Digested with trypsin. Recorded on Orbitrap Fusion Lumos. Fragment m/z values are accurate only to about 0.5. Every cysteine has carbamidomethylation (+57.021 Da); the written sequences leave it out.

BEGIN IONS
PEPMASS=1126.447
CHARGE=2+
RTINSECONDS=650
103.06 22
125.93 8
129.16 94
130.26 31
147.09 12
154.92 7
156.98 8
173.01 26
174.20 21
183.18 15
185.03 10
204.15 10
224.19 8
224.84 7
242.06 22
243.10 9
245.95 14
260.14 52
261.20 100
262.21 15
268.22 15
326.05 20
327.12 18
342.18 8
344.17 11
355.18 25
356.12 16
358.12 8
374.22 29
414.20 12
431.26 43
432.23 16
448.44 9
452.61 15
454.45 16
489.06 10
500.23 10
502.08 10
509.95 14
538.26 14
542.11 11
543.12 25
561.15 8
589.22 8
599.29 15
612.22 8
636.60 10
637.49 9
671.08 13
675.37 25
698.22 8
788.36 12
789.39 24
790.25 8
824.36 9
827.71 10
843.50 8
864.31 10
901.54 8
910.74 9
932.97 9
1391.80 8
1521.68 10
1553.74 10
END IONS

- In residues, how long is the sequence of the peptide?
  21 amino acid residues.

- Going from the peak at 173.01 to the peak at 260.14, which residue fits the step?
  The gap comes to 87.13. The residue that fits is serine (S), residue mass 87.03.

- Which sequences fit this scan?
  * DGSLEDDEDEEDDLDEGIGGK: 99%

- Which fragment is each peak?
  129.16 y1-H2O | 147.09 y1 | 154.92 b2-H2O | 173.01 b2 | 204.15 y2 | 242.06 b3-H2O | 260.14 b3 | 261.20 y3 | 355.18 b4-H2O | 374.22 y4 | 414.20 y5-NH3 | 431.26 y5 | 432.23 y5+i | 502.08 b5 | 509.95 y10²⁺ | 589.22 a6 | 599.29 b6-H2O | 675.37 y7 | 788.36 y8 | 843.50 b8-H2O | 1391.80 y13